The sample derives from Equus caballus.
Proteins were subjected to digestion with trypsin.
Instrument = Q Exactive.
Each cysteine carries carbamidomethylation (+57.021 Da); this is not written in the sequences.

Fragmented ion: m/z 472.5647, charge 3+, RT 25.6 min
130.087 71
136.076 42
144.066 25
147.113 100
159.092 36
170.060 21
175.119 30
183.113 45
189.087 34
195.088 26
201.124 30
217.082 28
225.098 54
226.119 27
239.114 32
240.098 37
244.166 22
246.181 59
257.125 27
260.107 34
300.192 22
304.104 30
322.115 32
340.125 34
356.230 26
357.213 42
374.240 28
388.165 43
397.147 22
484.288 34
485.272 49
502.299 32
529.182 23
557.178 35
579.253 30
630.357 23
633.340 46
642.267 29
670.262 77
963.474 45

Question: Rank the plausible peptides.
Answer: LDSHGCIMQQVK, 0.99

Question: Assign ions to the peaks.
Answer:
130.087 y1-NH3
147.113 y1
201.124 a2
246.181 y2
322.115 internal DSH-H2O
340.125 internal DSH
356.230 y3-H2O
357.213 y3-NH3
374.240 y3
388.165 internal MQQ
397.147 internal DSHG
484.288 y4-H2O
485.272 y4-NH3
502.299 y4
633.340 y5
642.267 a6
670.262 b6
963.474 y8

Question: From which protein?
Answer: Alpha-2-macroglobulin (A2M, F6QAD8), residues 294 to 305.

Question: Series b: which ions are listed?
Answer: b6.